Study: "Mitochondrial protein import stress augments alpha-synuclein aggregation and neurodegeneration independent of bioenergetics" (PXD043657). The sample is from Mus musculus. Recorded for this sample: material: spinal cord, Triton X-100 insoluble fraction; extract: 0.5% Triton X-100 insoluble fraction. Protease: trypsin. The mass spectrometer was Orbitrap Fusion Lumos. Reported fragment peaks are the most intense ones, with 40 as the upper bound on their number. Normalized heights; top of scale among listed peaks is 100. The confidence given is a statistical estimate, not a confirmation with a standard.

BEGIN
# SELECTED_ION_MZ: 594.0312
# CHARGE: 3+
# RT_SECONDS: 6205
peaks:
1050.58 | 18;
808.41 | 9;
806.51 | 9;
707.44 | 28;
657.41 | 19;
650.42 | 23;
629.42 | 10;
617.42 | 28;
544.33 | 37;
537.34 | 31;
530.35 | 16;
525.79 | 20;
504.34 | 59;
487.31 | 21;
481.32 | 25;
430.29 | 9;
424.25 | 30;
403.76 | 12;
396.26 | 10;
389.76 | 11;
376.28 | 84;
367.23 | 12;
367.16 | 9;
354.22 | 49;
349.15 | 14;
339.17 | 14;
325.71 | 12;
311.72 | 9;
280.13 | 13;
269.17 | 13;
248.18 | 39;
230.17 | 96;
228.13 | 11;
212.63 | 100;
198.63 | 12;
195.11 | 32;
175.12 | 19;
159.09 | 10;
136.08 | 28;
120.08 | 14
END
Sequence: [+229.1629]-H[+57.0215]LLGVEDLLQK[+229.1629] [0.90]
Molecular formula: C75[13C]8H140N18[15N]2O22
Error: +3.2 ppm
Intensity explained: 63%
Bonds covered: 9 of 10
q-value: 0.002
Protein's organism: Mus musculus
Measured neutral mass: 1779.072 Da
Interpreted peaks:
mz,ion
212.63,b1^2
230.17,intact tag
376.28,y1
504.34,y2
354.22,b4^2
537.34,b2
424.25,b1
707.44,b4
617.42,y3
650.42,b3
487.31,y2-NH3
525.79,b7^2
1050.58,b7
269.17,b2^2
403.76,b5^2
325.71,b3^2
396.26,a1
806.51,b5